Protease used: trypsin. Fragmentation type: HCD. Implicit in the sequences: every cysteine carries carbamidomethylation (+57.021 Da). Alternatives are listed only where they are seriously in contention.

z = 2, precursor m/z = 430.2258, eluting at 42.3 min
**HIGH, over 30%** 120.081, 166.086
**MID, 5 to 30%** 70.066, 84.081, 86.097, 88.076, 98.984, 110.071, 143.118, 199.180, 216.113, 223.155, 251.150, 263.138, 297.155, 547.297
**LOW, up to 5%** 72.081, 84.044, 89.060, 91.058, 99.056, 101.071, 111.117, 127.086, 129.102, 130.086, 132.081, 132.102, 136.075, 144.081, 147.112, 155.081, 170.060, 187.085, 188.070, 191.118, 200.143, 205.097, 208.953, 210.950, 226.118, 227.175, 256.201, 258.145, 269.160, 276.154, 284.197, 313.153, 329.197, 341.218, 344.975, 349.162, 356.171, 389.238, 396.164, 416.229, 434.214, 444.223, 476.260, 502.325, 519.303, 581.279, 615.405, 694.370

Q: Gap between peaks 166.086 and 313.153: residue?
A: The gap comes to 147.067. The residue that fits is phenylalanine (F), residue mass 147.068.

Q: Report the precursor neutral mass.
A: 858.437 Da = 2 × (m/z − 1.00728).

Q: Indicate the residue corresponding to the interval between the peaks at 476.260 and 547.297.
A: The peaks are 71.037 apart, matching alanine (A) with residue mass 71.037.

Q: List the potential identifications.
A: HIPGAAFF, fairly confident, 85%

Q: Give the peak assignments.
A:
166.09,y(1) +F
313.15,y(2) +F
251.15,b(2) +HI
476.26,b(5) +PGA
547.30,b(6) +A
694.37,b(7) +F
223.16,a(2)
519.30,a(6)
127.09,internal-PG-CO
155.08,internal-PG
226.12,internal-PGA
297.16,internal-PGAA
444.22,internal-PGAAF
70.07,immonium P
86.10,immonium L/I
110.07,immonium H
120.08,immonium F

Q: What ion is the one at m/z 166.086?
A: m/z 166.086 is due to y(1), that is, the last residue (F), charge 1+.